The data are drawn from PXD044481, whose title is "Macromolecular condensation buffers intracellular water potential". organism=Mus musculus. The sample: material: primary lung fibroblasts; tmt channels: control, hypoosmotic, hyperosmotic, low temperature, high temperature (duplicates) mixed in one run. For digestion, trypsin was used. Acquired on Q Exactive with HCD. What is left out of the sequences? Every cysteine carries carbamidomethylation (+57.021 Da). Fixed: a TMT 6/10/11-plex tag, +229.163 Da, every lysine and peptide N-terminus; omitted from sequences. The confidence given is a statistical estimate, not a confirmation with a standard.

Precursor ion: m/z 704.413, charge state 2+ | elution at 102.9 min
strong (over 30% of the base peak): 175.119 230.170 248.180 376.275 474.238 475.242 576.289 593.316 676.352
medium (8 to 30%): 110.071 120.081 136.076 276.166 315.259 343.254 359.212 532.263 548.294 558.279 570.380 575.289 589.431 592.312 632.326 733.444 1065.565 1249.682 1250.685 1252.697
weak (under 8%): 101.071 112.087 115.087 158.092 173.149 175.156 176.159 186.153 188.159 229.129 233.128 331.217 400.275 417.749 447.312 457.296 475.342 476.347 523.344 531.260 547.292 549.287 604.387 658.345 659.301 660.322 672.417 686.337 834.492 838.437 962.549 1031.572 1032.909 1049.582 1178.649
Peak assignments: y1 = 175.12, y7 = 838.44, y10 = 1065.57, b1 = 343.25, b2 = 400.28, b3 = 457.30, b4 = 570.38, b5 = 733.44, b6 = 834.49, b7 = 962.55, b8 = 1049.58, y1-NH3 = 158.09, y2-NH3 = 229.13, y6-NH3 = 658.35, b8-H2O = 1031.57, a1 = 315.26, Q immonium = 101.07, R-NH3 immonium = 112.09, Y immonium = 136.08, whole tag = 230.17
Candidates, best first:
#1 LGGLYTQSLAR (prob. 0.99)
Modified residues: only the fixed ones; Bonds covered: 9 of 10; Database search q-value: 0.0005; Taxon: Mus musculus; Precursor neutral mass: 1406.811 Da